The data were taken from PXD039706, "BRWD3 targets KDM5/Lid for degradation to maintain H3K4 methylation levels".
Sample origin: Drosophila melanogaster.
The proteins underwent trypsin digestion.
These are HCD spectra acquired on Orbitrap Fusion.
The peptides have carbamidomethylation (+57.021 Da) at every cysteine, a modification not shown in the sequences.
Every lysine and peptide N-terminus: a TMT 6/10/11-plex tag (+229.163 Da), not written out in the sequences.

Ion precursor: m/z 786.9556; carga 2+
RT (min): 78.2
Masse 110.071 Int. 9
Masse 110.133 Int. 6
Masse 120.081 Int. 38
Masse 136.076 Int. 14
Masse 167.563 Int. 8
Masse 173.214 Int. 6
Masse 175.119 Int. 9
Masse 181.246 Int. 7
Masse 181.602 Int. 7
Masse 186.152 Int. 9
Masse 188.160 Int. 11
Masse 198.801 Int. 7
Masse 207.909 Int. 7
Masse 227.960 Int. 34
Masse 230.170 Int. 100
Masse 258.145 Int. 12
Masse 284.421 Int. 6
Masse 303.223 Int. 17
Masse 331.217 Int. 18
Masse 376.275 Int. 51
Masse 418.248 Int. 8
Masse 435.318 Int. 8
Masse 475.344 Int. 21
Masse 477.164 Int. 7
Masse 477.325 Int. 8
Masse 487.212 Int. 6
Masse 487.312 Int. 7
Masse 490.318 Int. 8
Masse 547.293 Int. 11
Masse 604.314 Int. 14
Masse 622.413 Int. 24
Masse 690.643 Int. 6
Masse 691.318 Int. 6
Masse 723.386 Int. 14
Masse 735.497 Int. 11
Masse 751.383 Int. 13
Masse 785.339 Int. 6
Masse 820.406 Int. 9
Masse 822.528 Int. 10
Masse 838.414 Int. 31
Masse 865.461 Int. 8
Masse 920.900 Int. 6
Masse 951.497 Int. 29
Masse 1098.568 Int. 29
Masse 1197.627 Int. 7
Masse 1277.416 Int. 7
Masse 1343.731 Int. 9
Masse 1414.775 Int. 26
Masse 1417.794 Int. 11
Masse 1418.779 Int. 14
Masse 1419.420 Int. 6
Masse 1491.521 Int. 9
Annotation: 120.081 (Imm-F), 230.170 (whole tag), 303.223 (a1), 331.217 (b1), 376.275 (y1), 418.248 (b2), 475.344 (y2), 547.293 (b3), 604.314 (b4), 622.413 (y3), 723.386 (a5), 735.497 (y4), 751.383 (b5), 820.406 (b6-18), 822.528 (y5), 838.414 (b6), 951.497 (b7), 1098.568 (b8), 1197.627 (b9)
Leading candidate: TSEGFSLFVK
Reliability: almost certain, 99%
Modified residues: only the fixed ones
Chemical formula: C68[13C]8H119N13[15N]2O20
Error: +0.1 ppm
Protein: Myosin-VIIa (ck, Q9V3Z6)
Position in protein: 1892-1901
Species: Drosophila melanogaster
Neutral mass: 1571.897 Da